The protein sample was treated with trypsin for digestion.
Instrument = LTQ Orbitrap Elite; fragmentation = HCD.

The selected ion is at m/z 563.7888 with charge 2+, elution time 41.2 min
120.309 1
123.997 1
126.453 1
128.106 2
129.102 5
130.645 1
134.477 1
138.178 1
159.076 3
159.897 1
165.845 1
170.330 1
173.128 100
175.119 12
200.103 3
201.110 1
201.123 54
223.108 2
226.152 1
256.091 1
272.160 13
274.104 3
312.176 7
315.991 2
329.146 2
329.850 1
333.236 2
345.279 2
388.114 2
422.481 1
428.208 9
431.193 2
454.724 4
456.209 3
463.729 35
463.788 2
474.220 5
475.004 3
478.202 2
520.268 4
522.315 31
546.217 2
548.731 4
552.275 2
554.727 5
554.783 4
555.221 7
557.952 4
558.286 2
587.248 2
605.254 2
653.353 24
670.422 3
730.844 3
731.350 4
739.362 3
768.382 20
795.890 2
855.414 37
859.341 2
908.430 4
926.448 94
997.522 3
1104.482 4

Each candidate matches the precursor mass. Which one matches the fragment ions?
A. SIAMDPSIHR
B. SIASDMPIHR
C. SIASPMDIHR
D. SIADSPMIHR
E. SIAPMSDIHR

It is B, SIASDMPIHR. Totals of matched b and y ions: 9 for A, 14 for B, 10 for C, 11 for D and 9 for E.

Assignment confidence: 99%
Fragment ions:
- internal AS, 159.076
- a2, 173.128
- y1, 175.119
- b2, 201.123
- internal ASD-H2O, 256.091
- b3, 272.160
- internal ASD, 274.104
- y2, 312.176
- y7^2+, 428.208
- y8-H2O^2+, 454.724
- b5-H2O, 456.209
- y8^2+, 463.729
- b5, 474.220
- y9^2+, 520.268
- y4, 522.315
- parent-H2O^2+, 554.783
- b6-H2O, 587.248
- b6, 605.254
- y5, 653.353
- y6, 768.382
- y7, 855.414
- y8-H2O, 908.430
- y8, 926.448